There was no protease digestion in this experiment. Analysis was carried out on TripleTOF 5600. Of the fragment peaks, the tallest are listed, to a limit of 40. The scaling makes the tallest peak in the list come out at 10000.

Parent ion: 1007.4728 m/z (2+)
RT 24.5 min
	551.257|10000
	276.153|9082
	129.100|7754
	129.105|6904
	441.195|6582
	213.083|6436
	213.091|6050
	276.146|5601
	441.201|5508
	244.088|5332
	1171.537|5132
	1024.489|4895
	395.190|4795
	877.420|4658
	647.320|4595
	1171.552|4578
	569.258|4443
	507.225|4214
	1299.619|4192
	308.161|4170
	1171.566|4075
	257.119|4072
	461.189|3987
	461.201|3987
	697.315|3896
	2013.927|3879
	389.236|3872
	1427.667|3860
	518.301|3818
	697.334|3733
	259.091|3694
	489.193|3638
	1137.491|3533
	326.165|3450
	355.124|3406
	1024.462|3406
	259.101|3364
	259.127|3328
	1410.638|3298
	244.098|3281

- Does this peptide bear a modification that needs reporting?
  No, there is none to report.

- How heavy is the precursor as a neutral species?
  2012.931 Da, the result of (m/z minus 1.00728) times 2.

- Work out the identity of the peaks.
  276.153	y2
389.236	y3
647.320	y5
877.420	y7
1024.489	y8
1171.552	y9
1299.619	y10
1427.667	y11
259.127	y2-NH3
1410.638	y11-NH3
213.083	b2-H2O
326.165	b3-H2O
441.195	b4-H2O
569.258	b5-H2O
697.315	b6-H2O
2013.927	p
551.257	int(QQFF)

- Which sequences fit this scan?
  ETLDQQQFFTEEELKE
ID confidence: 99%

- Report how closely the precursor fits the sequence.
  The calculated m/z equals 1007.4680; accordingly, the error equals +4.7 ppm.

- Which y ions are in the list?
  y2, y3, y5, y7, y8, y9, y10 and y11.